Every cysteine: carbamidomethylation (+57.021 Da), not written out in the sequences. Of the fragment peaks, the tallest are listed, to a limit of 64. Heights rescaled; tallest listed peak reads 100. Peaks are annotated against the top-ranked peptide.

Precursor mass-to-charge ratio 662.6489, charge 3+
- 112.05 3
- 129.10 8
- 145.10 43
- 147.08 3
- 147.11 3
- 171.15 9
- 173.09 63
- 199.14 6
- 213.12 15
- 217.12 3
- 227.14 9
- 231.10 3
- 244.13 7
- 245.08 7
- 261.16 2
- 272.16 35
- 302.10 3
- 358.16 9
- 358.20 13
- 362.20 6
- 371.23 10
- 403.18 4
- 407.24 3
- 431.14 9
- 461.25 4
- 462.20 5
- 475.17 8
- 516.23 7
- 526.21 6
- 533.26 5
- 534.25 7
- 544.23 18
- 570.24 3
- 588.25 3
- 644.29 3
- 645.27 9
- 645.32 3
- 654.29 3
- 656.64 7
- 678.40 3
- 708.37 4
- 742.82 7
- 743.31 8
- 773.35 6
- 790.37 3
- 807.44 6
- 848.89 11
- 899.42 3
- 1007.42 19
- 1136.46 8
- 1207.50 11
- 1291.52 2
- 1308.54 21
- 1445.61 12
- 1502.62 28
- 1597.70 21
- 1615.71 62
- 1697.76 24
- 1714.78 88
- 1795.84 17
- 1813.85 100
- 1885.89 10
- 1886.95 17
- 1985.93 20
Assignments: y1 +K 147.11 | y2 +N 261.16 | y3 +T 362.20 | y5 +GN(+0.98) 534.25 | y7 +QQ 790.37 | y9 +GC 1007.42 | y10 +E 1136.46 | y11 +A 1207.50 | y12 +T 1308.54 | y13 +H 1445.61 | y14 +G 1502.62 | y15 +I 1615.71 | y16 +V 1714.78 | y17 +V 1813.85 | b2 +TA 173.09 | b3 +V 272.16 | b4 +V 371.23 | b7 +IGH 678.40 | y1-H2O 129.10 | y2-NH3 244.13 | y7-NH3 773.35 | y12-NH3 1291.52 | y14-H2O^2+ 742.82 | y14-NH3^2+ 743.31 | y15-H2O 1597.70 | y16-NH3 1697.76 | y16-H2O^2+ 848.89 | y17-H2O 1795.84 | a2 145.10 | prec-H2O^3+ 656.64 | prec 1985.93 | VV-CO internal 171.15 | VV internal 199.14 | VIGH internal 407.24
Putative peptide: TAVVIGHTAEGCQQGN(+0.98)TNK - probable, 85% or TAVVIGHTAEGCQQ(+0.98)GNTNK - unlikely, 10%
These differ only in where the modification sits.
Formula: C80H132N26O31S; Mass error: -1.2 ppm; Intensity explained: 78%; Bonds covered: 14 of 18; Protein match: Profilin (A0A913XEW5); Residues: 108-126; Taxon: Exaiptasia diaphana; Precursor neutral mass: 1984.925 Da

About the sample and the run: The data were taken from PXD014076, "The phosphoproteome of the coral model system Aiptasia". The origin of the sample is Exaiptasia diaphana. Phosphoproteomics of the sea anemone Aiptasia comparing aposymbiotic (symbiont-free) and symbiotic anemones. Conditions of this sample: material: whole anemones; extract: TiO2 phosphopeptide enrichment after high pH fractionation. The protein sample was treated with trypsin for digestion. These are deconvoluted peaks, so an ion of higher charge, the precursor included, can appear at its 1+ m/z.